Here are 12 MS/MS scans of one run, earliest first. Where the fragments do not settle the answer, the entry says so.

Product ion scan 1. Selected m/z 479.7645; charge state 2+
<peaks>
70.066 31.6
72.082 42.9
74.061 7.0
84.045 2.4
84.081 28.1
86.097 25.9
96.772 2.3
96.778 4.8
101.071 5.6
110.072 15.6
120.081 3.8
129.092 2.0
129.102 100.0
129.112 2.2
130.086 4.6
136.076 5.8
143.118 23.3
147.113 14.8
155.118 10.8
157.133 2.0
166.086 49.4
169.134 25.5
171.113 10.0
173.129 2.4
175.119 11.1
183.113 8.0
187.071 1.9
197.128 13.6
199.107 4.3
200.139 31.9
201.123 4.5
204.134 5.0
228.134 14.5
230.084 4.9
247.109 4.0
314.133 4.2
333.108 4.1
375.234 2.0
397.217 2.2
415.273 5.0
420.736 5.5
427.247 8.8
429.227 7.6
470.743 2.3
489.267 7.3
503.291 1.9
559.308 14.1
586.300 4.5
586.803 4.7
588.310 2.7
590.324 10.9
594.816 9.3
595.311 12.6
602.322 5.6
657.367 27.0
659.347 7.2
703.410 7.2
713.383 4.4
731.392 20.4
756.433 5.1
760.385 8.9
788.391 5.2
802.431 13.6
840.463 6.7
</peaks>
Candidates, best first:
* (cam)-VAATPDTVK (about even)
Neutral mass: 957.514 Da
Peak identities: [(70.066, "immonium P"), (72.082, "immonium V"), (74.061, "immonium T"), (84.081, "immonium K-17"), (129.102, "a1"), (130.086, "y1-17"), (147.113, "y1"), (200.139, "a2"), (228.134, "b2"), (314.133, "int TPD"), (559.308, "y5"), (713.383, "y7-18"), (731.392, "y7"), (802.431, "y8")]

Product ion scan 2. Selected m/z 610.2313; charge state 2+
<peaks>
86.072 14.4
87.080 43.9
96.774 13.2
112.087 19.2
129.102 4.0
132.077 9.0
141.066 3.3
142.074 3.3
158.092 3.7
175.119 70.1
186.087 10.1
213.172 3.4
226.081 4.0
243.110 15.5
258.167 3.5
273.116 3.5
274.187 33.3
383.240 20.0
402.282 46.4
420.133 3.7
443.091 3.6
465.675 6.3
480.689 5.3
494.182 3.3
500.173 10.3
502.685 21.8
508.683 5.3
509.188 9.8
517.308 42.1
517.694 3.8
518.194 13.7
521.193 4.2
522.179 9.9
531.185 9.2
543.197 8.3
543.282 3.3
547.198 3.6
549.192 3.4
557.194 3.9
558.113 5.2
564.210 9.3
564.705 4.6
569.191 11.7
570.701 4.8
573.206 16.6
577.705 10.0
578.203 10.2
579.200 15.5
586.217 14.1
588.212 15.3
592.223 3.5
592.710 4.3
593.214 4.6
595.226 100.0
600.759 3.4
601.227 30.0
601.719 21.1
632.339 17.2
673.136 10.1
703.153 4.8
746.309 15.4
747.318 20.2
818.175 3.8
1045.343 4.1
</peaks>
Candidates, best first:
* ANSFDDDKVR plus an iron(III) ion in place of three protons (+52.911 Da), site not determined (highly likely)
Neutral mass: 1218.448 Da
Peak identities: [(112.087, "immonium R-17"), (158.092, "a2"), (175.119, "y1"), (186.087, "b2"), (273.116, "b3"), (274.187, "y2"), (402.282, "y3"), (508.683, "y8-18^2"), (517.308, "y4"), (517.694, "y8^2"), (601.227, "parent-18^2"), (601.719, "parent-17^2"), (632.339, "y5"), (703.153, "b6"), (818.175, "b7"), (1045.343, "b9")]

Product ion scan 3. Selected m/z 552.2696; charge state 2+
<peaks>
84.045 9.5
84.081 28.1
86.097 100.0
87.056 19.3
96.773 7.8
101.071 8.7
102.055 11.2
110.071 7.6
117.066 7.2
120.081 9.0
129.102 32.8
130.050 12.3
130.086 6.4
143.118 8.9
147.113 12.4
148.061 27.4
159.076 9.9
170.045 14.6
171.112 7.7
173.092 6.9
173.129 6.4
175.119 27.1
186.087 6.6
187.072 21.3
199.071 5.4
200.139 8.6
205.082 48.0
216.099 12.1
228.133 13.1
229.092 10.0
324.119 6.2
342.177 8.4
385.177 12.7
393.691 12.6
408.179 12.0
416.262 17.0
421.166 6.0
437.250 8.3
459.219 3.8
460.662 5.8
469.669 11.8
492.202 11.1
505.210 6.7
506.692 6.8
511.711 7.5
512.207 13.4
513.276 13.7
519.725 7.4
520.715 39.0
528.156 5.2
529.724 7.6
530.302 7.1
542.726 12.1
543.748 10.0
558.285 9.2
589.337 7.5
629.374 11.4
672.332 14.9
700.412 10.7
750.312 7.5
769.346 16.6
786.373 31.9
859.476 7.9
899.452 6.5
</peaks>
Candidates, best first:
* (cam)-SKDAVNNIGE (less likely)
* SK(cam)DAVNNIGE (less likely)
* SKD(cam)AVNNIGE (less likely)
These differ only in where the modification sits.
Neutral mass: 1102.525 Da
Peak identities, taking the likeliest candidate: [(84.045, "immonium E-18"), (84.081, "immonium K-17"), (86.097, "immonium L/I"), (87.056, "immonium N"), (102.055, "immonium E"), (117.066, "a1"), (130.050, "y1-18"), (148.061, "y1"), (187.072, "y2-18"), (205.082, "y2"), (342.177, "int NNI"), (385.177, "b7-17^2"), (393.691, "b7^2"), (459.219, "b4"), (558.285, "b5"), (672.332, "b6"), (769.346, "b7-17"), (786.373, "b7"), (899.452, "b8")]

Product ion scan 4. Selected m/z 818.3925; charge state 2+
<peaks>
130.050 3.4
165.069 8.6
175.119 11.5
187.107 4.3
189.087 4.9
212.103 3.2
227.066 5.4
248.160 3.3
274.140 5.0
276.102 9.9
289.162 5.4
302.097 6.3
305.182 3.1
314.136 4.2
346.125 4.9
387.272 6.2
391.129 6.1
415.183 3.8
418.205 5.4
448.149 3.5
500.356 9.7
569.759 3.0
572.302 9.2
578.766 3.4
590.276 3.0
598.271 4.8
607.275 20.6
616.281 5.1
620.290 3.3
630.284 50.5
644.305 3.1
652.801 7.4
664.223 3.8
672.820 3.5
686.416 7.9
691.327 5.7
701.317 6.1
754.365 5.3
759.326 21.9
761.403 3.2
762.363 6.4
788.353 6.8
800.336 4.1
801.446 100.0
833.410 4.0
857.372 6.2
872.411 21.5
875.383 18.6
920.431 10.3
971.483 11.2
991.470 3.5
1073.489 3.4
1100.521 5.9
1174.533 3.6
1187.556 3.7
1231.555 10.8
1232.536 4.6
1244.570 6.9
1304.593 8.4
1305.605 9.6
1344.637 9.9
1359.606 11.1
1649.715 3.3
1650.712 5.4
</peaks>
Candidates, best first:
* (cam)-REEASASSPTTGLVSS (more likely than not)
Neutral mass: 1634.770 Da
Peak identities: [(274.140, "y3-18"), (578.766, "b11-18^2"), (607.275, "b12-18^2"), (616.281, "b12^2"), (630.284, "b5"), (672.820, "b13^2"), (701.317, "b6"), (761.403, "y8"), (788.353, "b7"), (857.372, "b8-18"), (875.383, "b8"), (1073.489, "b10"), (1174.533, "b11"), (1231.555, "b12"), (1344.637, "b13")]

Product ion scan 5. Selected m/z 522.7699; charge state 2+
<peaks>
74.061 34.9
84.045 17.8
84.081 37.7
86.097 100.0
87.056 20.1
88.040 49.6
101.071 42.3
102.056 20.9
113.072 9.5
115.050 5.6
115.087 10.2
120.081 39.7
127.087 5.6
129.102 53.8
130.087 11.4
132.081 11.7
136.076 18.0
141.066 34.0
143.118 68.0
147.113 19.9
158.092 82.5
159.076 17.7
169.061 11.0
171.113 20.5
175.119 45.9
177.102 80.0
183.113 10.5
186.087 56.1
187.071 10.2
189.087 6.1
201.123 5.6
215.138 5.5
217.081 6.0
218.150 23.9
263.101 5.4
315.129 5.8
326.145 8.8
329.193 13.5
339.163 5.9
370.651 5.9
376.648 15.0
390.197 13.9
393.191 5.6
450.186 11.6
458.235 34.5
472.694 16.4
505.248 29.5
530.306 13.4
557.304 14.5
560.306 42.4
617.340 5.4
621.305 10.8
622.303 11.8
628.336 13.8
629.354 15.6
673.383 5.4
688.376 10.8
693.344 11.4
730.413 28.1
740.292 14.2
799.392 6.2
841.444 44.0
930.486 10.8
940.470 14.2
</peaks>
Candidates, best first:
* NAT(fo)GLGLGDAK (highly likely)
Precursor error: +0.5 ppm | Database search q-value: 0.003 | Neutral mass: 1043.525 Da
Peak identities: [(84.081, "immonium K-17"), (86.097, "immonium L/I"), (87.056, "a1"), (88.040, "immonium D"), (129.102, "y1-18"), (130.087, "y1-17"), (147.113, "y1"), (158.092, "a2"), (169.061, "b2-17"), (186.087, "b2"), (201.123, "y2-17"), (218.150, "y2"), (315.129, "b3"), (390.197, "y4"), (560.306, "y6"), (673.383, "y7"), (730.413, "y8"), (841.444, "y9-18"), (930.486, "y10")]

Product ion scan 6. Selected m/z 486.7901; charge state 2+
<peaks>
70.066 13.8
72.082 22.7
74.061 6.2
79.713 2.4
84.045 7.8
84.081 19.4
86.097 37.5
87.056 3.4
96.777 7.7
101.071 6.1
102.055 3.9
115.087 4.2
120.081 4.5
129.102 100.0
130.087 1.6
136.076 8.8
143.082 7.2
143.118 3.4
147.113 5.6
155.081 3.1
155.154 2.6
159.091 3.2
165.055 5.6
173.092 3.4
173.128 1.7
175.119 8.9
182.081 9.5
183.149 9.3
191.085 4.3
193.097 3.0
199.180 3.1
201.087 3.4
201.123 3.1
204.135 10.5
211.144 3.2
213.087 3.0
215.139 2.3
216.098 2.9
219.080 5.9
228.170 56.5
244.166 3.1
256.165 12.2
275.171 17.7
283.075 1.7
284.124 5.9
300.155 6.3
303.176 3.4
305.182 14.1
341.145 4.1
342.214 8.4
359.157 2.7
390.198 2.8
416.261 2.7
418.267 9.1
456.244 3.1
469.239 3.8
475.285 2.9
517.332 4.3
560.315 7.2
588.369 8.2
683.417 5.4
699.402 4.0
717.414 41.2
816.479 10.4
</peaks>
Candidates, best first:
* (cam)-VVEAVLTGK (more likely than not)
Neutral mass: 971.566 Da
Peak identities: [(72.082, "immonium V"), (74.061, "immonium T"), (84.045, "immonium E-18"), (84.081, "immonium K-17"), (86.097, "immonium L/I"), (102.055, "immonium E"), (129.102, "a1"), (130.087, "y1-17"), (147.113, "y1"), (173.092, "int EA-28"), (201.087, "int EA"), (201.123, "y4-17^2"), (204.135, "y2"), (215.139, "int LT"), (228.170, "a2"), (256.165, "b2"), (300.155, "int VEA"), (305.182, "y3"), (418.267, "y4"), (456.244, "b4"), (517.332, "y5"), (588.369, "y6"), (699.402, "y7-18"), (717.414, "y7"), (816.479, "y8")]

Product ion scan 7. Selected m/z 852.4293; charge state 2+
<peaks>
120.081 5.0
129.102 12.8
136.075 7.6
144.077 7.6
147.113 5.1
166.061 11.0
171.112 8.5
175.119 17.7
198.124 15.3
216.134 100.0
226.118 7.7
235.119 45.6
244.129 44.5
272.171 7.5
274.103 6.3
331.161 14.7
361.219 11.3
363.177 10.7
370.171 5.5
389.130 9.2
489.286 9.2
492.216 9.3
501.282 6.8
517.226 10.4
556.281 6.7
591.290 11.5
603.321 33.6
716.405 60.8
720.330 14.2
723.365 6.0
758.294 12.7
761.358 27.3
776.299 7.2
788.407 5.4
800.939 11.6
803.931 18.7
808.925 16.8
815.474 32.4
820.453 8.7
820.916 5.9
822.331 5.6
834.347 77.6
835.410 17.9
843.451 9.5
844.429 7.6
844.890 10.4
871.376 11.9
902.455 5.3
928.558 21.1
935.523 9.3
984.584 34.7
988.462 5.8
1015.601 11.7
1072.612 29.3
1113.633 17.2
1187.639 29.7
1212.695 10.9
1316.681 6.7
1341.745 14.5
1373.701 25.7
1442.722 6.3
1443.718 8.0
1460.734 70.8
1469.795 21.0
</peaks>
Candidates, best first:
* (cam)-SVSGEDGSLVLNQSVR (about even)
Neutral mass: 1702.844 Da
Peak identities: [(175.119, "y1"), (216.134, "a2"), (226.118, "b2-18"), (244.129, "b2"), (274.103, "int SGE"), (331.161, "b3"), (361.219, "y3"), (370.171, "b4-18"), (389.130, "int SGED"), (517.226, "b5"), (603.321, "y5"), (716.405, "y6"), (758.294, "b8-18"), (776.299, "b8"), (815.474, "y7"), (871.376, "b9-18"), (928.558, "y8"), (988.462, "b10"), (1072.612, "y10"), (1187.639, "y11"), (1316.681, "y12"), (1373.701, "y13"), (1442.722, "y14-18"), (1443.718, "y14-17"), (1460.734, "y14")]

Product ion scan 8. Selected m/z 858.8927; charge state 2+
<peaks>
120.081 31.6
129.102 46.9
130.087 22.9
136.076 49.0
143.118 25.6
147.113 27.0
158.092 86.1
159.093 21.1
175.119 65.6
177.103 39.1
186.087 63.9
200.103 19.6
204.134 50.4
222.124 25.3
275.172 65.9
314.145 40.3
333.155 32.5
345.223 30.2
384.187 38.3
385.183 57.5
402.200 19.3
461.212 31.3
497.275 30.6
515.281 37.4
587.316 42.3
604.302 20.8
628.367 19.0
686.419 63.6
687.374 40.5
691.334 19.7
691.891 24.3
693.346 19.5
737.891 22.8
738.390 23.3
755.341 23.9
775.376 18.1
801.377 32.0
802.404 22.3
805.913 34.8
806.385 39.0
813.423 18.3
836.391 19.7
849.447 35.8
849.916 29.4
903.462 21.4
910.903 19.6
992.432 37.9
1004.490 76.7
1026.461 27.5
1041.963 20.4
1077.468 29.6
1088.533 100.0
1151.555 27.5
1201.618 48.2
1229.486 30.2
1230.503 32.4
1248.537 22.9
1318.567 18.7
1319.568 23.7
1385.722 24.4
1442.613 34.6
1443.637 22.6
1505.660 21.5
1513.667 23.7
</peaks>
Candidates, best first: no peptide assigned
Neutral mass: 1715.771 Da

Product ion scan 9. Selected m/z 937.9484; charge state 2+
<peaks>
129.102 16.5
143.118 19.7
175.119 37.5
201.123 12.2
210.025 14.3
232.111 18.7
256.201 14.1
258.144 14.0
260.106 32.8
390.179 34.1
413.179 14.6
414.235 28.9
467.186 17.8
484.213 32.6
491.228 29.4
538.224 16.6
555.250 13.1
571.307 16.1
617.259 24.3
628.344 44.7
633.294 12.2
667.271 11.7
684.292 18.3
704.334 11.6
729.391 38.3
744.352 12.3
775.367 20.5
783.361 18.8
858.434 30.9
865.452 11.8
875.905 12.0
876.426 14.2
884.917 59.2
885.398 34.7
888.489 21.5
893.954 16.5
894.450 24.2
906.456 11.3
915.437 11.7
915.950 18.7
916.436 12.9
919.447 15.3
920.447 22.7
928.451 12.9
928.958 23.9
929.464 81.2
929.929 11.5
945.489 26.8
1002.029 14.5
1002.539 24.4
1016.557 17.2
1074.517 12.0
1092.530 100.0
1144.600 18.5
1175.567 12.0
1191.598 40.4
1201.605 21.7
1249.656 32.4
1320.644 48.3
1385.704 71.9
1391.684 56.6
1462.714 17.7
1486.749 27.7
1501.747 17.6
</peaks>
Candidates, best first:
* SPNNAAEVYAETPQLDR (almost certain)
Precursor error: +0.9 ppm | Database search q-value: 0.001 | Neutral mass: 1873.882 Da
Peak identities: [(175.119, "y1"), (413.179, "b4"), (467.186, "b5-17"), (484.213, "b5"), (538.224, "b6-17"), (555.250, "b6"), (628.344, "y5"), (667.271, "b7-17"), (684.292, "b7"), (729.391, "y6"), (783.361, "b8"), (858.434, "y7"), (929.464, "y8"), (1074.517, "y9-18"), (1092.530, "y9"), (1191.598, "y10"), (1320.644, "y11"), (1391.684, "y12"), (1462.714, "y13")]

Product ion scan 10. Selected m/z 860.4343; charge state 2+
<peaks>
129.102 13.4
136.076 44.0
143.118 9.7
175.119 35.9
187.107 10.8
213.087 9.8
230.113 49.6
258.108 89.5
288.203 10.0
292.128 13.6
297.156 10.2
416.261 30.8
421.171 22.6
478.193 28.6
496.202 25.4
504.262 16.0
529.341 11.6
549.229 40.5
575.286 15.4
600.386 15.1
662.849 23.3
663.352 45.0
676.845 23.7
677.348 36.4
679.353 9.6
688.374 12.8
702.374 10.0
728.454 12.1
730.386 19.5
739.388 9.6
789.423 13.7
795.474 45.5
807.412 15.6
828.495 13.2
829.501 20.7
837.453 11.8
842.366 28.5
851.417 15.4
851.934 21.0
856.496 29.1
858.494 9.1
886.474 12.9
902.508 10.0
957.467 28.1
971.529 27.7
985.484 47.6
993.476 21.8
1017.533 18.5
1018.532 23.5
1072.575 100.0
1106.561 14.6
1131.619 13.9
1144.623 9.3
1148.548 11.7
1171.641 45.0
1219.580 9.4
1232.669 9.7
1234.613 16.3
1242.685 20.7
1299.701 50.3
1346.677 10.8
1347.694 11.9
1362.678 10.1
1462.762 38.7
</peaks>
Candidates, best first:
* (cam)-AEYGAVTDQQALGALR (more likely than not)
Neutral mass: 1718.854 Da
Peak identities: [(136.076, "immonium Y"), (175.119, "y1"), (230.113, "a2"), (258.108, "b2"), (288.203, "y2"), (292.128, "int YGA"), (416.261, "y4"), (421.171, "b3"), (478.193, "b4"), (529.341, "y5"), (549.229, "b5"), (600.386, "y6"), (856.496, "y8"), (971.529, "y9"), (1072.575, "y10"), (1171.641, "y11"), (1242.685, "y12"), (1299.701, "y13"), (1462.762, "y14")]

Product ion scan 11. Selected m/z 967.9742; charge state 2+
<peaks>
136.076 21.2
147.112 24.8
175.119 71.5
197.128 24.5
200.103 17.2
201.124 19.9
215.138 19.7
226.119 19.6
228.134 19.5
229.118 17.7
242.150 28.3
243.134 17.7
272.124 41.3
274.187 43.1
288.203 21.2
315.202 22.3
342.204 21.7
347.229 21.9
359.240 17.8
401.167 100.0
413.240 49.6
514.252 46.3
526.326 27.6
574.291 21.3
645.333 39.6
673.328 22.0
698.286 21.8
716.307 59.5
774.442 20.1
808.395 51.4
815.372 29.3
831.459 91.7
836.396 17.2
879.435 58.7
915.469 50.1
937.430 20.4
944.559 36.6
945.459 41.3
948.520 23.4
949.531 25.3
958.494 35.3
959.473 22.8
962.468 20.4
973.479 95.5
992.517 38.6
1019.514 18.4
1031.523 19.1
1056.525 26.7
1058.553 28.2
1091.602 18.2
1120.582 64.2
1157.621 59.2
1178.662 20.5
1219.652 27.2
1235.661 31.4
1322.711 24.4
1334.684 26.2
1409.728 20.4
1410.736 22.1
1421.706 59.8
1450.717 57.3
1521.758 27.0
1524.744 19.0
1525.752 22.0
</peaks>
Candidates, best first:
* (cam)-VDELSDVQLAYAANDVR (more likely than not)
Neutral mass: 1933.934 Da
Peak identities: [(136.076, "immonium Y"), (175.119, "y1"), (201.124, "int LS"), (215.138, "int EL-28"), (228.134, "int VQ"), (242.150, "int QL"), (243.134, "int EL"), (272.124, "b2"), (274.187, "y2"), (401.167, "b3"), (514.252, "b4"), (574.291, "y5"), (645.333, "y6"), (716.307, "b6"), (808.395, "y7"), (815.372, "b7"), (879.435, "y8"), (959.473, "parent-17^2"), (992.517, "y9"), (1056.525, "b9"), (1120.582, "y10"), (1219.652, "y11"), (1334.684, "y12"), (1421.706, "y13")]

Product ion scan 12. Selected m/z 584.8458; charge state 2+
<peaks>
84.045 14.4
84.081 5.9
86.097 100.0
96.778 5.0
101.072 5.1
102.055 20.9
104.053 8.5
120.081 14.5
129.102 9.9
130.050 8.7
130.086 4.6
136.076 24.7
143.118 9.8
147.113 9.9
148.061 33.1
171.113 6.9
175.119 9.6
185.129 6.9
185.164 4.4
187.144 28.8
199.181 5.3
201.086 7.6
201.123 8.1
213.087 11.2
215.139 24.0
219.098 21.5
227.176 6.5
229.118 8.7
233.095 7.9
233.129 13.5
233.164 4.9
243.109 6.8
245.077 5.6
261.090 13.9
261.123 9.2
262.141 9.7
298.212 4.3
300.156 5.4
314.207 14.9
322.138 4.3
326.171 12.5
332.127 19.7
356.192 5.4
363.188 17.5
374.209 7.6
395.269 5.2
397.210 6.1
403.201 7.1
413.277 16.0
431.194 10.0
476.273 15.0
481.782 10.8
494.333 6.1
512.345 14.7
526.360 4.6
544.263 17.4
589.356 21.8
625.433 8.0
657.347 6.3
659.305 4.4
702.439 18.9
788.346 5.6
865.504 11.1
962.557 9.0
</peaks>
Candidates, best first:
* TIVVVLPDLAE (almost certain)
Precursor error: +1.7 ppm | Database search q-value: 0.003 | Neutral mass: 1167.677 Da
Peak identities: [(84.045, "immonium E-18"), (86.097, "immonium L/I"), (102.055, "immonium E"), (130.050, "y1-18"), (148.061, "y1"), (187.144, "a2"), (201.086, "y2-18"), (215.139, "b2"), (219.098, "y2"), (298.212, "int VVV"), (300.156, "int DLA"), (314.207, "b3"), (326.171, "int LPD"), (395.269, "b4-18"), (397.210, "int PDLA"), (413.277, "b4"), (494.333, "b5-18"), (512.345, "b5"), (544.263, "y5"), (625.433, "b6"), (657.347, "y6")]

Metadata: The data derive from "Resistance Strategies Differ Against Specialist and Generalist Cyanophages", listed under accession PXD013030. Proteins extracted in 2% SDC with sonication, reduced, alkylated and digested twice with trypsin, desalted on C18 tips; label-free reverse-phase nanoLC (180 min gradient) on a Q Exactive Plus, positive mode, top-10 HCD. The sample: organism: Synechococcus; treatment: cyanophage infection. Digestion: trypsin. The fragments were produced by HCD.